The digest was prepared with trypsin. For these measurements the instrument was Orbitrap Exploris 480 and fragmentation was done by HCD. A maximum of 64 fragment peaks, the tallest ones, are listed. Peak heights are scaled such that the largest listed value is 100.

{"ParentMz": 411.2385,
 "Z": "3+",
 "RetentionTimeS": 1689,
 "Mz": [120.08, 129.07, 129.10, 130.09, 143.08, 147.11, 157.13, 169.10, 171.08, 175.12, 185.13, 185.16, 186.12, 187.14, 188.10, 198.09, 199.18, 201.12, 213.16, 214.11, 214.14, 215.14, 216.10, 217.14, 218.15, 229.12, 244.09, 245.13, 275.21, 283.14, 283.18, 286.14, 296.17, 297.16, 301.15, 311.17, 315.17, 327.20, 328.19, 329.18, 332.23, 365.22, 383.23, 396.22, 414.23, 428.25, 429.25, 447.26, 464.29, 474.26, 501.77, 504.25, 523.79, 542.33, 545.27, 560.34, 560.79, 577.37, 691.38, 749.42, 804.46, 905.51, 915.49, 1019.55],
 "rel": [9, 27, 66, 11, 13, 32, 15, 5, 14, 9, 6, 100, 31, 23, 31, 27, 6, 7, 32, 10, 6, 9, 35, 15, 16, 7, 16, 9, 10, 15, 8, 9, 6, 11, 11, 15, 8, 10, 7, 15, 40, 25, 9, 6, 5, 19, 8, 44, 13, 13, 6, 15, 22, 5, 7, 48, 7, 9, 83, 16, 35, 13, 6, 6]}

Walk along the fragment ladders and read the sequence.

For precursor m/z 411.2385 and charge 3+: neutral mass 1230.694 Da.

Starting from water plus a proton (19.018), the y series reads from the C-terminus:
y1 147.11: +128.09 = K
y2 275.21: +128.10 = K
y3 332.23: +57.02 = G
y4 447.26: +115.03 = D
y5 560.34: +113.08 = L/I
y6 691.38: +131.04 = M
y7 804.46: +113.08 = L/I
y8 905.51: +101.05 = T
y9 1019.55: +114.04 = N
What remains between the final y ion and the whole peptide (MH+)? 212.15 = perhaps L/I + V (order unknown)

b ions read from the N-terminal end; the starting point is a proton (1.007):
b2 213.16: +212.15 = perhaps L/I + V (order unknown)
b3 327.20: +114.04 = N
b4 428.25: +101.05 = T

From these steps alone: [gap 212.15]NTLMLDGKK. L stands for leucine or isoleucine, which have the same mass.

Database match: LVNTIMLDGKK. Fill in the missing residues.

212.15 Da is LV, whose residues add up to 212.152.
Total: 1230.701 Da calculated, 1230.694 Da from the precursor.

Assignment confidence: very strong, 99%
Interpreted peaks: y1-H2O 129.10, y1-NH3 130.09, y1 147.11, a2 185.16, int. GK 186.12, int. TI-CO 187.14, int. NT-CO 188.10, int. NT-H2O 198.09, int. LD-CO 201.12, b2 213.16, int. TI 215.14, int. NT 216.10, int. IM-CO 217.14, int. LD 229.12, int. IM 245.13, y2 275.21, int. LDG 286.14, int. VNT-H2O 297.16, int. DGK 301.15, int. NTI-H2O 311.17, int. VNT 315.17, b3 327.20, int. NTI 329.18, y3 332.23, int. LDGK 414.23, b4 428.25, y4-H2O 429.25, y4 447.26, y9-NH3++ 501.77, y5-H2O 542.33, y5 560.34, y6 691.38, y7 804.46, y8 905.51, y9 1019.55